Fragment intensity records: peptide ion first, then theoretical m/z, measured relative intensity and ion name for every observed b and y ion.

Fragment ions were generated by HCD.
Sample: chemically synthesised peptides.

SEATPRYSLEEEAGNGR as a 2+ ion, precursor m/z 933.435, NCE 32
175.119;134 = y1 | 217.082;200 = b2 | 232.140;38 = y2 | 288.119;191 = b3 | 389.167;79 = b4 | 403.205;69 = y4 | 474.242;358 = y5 | 603.284;185 = y6 |
642.321;60 = b6 | 732.327;210 = y7 | 732.336;210 = b13 2+ | 739.355;259 = y13 2+ | 789.879;53 = y14 2+ | 805.384;33 = b7 | 825.398;1000 = y15 2+ | 846.379;21 = b16 2+ |
861.370;87 = y8 | 889.919;19 = y16 2+ | 892.416;60 = b8 | 974.454;82 = y9 | 1005.500;45 = b9 | 1061.486;201 = y10 | 1134.543;141 = b10 | 1224.549;217 = y11 |
1263.585;153 = b11 | 1392.628;222 = b12 | 1463.665;69 = b13 | 1520.686;41 = b14 | 1634.729;30 = b15 | 1691.751;36 = b16

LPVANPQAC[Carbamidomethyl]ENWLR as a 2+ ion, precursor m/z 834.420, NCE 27
175.119;55 = y1 | 211.144;201 = b2 | 288.203;27 = y2 | 310.213;142 = b3 | 381.250;178 = b4 | 474.282;26 = y3 | 495.293;410 = b5 | 538.751;4 = y8 2+ |
587.277;276 = y9 2+ | 588.325;48 = y4 | 592.345;20 = b6 | 644.299;55 = y10 2+ | 679.817;13 = y11 2+ | 717.368;34 = y5 | 720.404;25 = b7 | 729.351;14 = y12 2+ |
777.878;361 = y13 2+ | 791.441;22 = b8 | 877.398;120 = y6 | 948.436;131 = y7 | 951.472;4 = b9 | 1076.494;62 = y8 | 1080.514;11 = b10 | 1173.547;1000 = y9 |
1194.557;7 = b11 | 1287.590;267 = y10 | 1358.627;282 = y11 | 1380.636;6 = b12 | 1457.695;90 = y12 | 1493.721;8 = b13 | 1554.748;13 = y13

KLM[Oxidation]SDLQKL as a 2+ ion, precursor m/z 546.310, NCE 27
132.102;42 = y1 | 242.186;51 = b2 | 260.197;461 = y2 | 352.686;20 = b6 2+ | 388.255;42 = y3 | 389.222;56 = b3 | 416.715;21 = b7 2+ | 425.721;8 = y7 2+ |
476.254;21 = b4 | 480.763;125 = b8 2+ | 482.263;30 = y8 2+ | 501.340;113 = y4 | 591.281;262 = b5 | 616.366;18 = y5 | 703.398;64 = y6 | 704.365;366 = b6 |
832.423;1000 = b7 | 850.434;177 = y7 | 960.518;70 = b8 | 963.518;177 = y8

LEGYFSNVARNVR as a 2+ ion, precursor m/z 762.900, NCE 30
175.119;349 = y1 | 243.134;157 = b2 | 274.187;54 = y2 | 300.155;140 = b3 | 388.230;73 = y3 | 458.260;23 = y8 2+ | 463.219;16 = b4 | 531.794;16 = y9 2+ |
610.287;13 = b5 | 613.325;16 = y10 2+ | 626.309;15 = b11 2+ | 641.836;1000 = y11 2+ | 706.357;63 = y12 2+ | 915.512;19 = y8 | 1062.580;15 = y9 | 1137.569;19 = b10 |
1251.612;23 = b11 | 1350.680;119 = b12

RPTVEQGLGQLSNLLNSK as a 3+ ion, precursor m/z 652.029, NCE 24
147.113;39 = y1 | 234.145;147 = y2 | 254.161;33 = b2 | 292.164;8 = b5 2+ | 344.703;6 = y6 2+ | 348.188;338 = y3 | 355.209;7 = b3 | 356.193;72 = b6 2+ |
384.704;314 = b7 2+ | 388.219;17 = y7 2+ | 441.246;316 = b8 2+ | 444.761;103 = y8 2+ | 454.277;69 = b4 | 461.272;225 = y4 | 469.756;217 = b9 2+ | 508.790;58 = y9 2+ |
533.786;525 = b10 2+ | 537.301;87 = y10 2+ | 574.356;101 = y5 | 583.320;104 = b5 | 590.328;470 = b11 2+ | 593.843;21 = y11 2+ | 622.354;30 = y12 2+ | 633.844;96 = b12 2+ |
686.383;11 = y13 2+ | 688.399;247 = y6 | 690.865;71 = b13 2+ | 711.378;138 = b6 | 747.407;274 = b14 2+ | 768.400;680 = b7 | 775.431;1000 = y7 | 803.949;74 = b15 2+ |
860.971;32 = b16 2+ | 881.484;373 = b8 | 888.515;473 = y8 | 904.487;16 = b17 2+ | 938.505;178 = b9 | 1016.573;96 = y9 | 1066.564;276 = b10 | 1073.595;337 = y10 |
1179.648;19 = b11 | 1186.679;9 = y11 | 1243.700;19 = y12 | 1266.680;6 = b12 | 1380.723;4 = b13 | 1493.807;4 = b14

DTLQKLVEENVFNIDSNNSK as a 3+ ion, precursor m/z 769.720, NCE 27
147.113;233 = y1 | 217.082;156 = b2 | 519.746;140 = y9 2+ | 549.263;341 = y5 | 585.804;370 = b10 2+ | 586.320;258 = b5 | 635.338;412 = b11 2+ | 664.290;1000 = y6 |
777.374;642 = y7 | 798.472;382 = b7 | 891.417;969 = y8 | 925.468;235 = y16 2+ | 1038.485;978 = y9 | 1056.557;281 = b9 | 1170.600;528 = b10 | 1269.668;225 = b11

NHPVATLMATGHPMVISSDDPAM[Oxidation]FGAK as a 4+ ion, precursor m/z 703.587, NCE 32
147.113;254 = y1 | 252.109;924 = b2 | 275.171;56 = y3 | 369.186;464 = y7 2+ | 422.240;93 = y4 | 569.275;92 = y5 | 615.806;112 = b12 2+ | 640.312;243 = y6 |
729.853;302 = b14 2+ | 733.399;204 = b7 | 737.365;805 = y7 | 779.387;1000 = b15 2+ | 835.929;280 = b16 2+ | 852.392;100 = y8 | 967.419;240 = y9 | 1054.451;101 = y10 |
1141.483;105 = y11 | 1230.605;84 = b12

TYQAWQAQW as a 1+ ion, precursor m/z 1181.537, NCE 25
265.118;31 = b2 | 333.156;194 = y2 | 393.177;347 = b3 | 404.193;97 = y3 | 464.214;676 = b4 | 532.251;350 = y4 | 650.293;596 = b5 | 718.331;342 = y5 |
778.352;609 = b6 | 789.368;99 = y6 | 849.389;1000 = b7 | 917.426;119 = y7 | 977.448;454 = b8